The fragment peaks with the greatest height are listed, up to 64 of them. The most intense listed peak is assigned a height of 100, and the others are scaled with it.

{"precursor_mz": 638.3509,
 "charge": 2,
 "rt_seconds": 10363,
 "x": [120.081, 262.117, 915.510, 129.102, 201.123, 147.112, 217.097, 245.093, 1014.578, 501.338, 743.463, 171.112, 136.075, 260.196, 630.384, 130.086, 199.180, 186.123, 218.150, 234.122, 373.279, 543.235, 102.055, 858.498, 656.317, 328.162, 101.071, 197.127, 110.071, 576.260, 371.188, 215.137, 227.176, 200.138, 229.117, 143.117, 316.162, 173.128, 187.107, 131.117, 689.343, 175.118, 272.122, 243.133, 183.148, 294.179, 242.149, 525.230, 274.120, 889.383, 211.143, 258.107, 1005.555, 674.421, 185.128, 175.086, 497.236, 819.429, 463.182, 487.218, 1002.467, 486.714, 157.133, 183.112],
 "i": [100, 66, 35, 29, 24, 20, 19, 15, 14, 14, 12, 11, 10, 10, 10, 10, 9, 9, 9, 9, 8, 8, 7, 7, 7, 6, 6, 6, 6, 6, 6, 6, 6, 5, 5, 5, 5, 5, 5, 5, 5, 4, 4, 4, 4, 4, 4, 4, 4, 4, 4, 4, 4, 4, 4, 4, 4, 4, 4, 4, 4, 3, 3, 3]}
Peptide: FNVGDIEGALLK
ID confidence: 99%
PTMs: none
Elemental formula: C58H94N14O18
Calculated monoisotopic mass: 1274.6871 Da
Mass error: +0.2 ppm
Intensity explained: 69%
Precursor neutral mass: 1274.687 Da
Residues whose order the peaks leave open: F1-N2, G8-A9
Peak annotations: 102.055 (Imm-E), 120.081 (Imm-F), 129.102 (y1-H2O), 130.086 (y1-NH3), 147.112 (y1), 157.133 (int AL-CO), 185.128 (int AL), 199.180 (int LL-CO), 201.123 (int DI-CO), 215.137 (int IE-CO), 227.176 (int LL), 229.117 (int DI), 234.122 (a2), 242.149 (int GAL), 243.133 (int IE), 245.093 (b2-NH3), 258.107 (int EGA), 260.196 (y2), 262.117 (b2), 272.122 (int VGD), 371.188 (int IEGA), 373.279 (y3), 501.338 (y5), 630.384 (y6), 743.463 (y7), 858.498 (y8), 915.510 (y9), 1014.578 (y10)

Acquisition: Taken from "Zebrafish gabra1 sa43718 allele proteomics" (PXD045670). The sample derives from Danio rerio. Sample details: material: whole brain homogenate. The enzyme used for digestion was trypsin. Note that the instrument was Q Exactive.